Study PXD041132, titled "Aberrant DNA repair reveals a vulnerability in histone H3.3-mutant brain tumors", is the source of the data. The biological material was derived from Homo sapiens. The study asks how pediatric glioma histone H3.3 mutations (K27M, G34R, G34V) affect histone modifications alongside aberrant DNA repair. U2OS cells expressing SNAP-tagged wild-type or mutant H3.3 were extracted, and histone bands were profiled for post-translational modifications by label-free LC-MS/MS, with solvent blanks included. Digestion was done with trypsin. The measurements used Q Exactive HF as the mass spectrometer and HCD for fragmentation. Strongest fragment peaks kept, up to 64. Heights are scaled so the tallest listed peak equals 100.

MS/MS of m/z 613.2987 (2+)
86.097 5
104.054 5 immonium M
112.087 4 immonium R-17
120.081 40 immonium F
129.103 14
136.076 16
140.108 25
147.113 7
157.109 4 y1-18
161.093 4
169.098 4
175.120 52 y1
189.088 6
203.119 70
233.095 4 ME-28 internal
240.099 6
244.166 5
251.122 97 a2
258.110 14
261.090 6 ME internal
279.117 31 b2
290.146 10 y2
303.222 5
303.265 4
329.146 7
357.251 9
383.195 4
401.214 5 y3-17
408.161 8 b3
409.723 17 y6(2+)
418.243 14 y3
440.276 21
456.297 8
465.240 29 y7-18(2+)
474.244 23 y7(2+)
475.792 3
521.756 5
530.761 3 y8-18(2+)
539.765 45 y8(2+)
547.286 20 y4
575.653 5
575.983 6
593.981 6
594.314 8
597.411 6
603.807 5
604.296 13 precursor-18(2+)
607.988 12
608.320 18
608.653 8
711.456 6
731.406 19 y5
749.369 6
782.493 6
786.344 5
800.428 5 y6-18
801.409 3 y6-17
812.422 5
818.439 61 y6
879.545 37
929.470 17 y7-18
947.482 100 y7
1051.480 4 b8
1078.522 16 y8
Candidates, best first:
1) FMESK[Propionyl]EKDR (90%)
Elemental formula: C52H84N14O18S; Calculated mass: 1224.5809 Da; Precursor error: +1.6 ppm; Share of listed intensity explained: 63%; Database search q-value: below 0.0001; From protein: Squalene synthase (FDFT1, P37268); Organism: Homo sapiens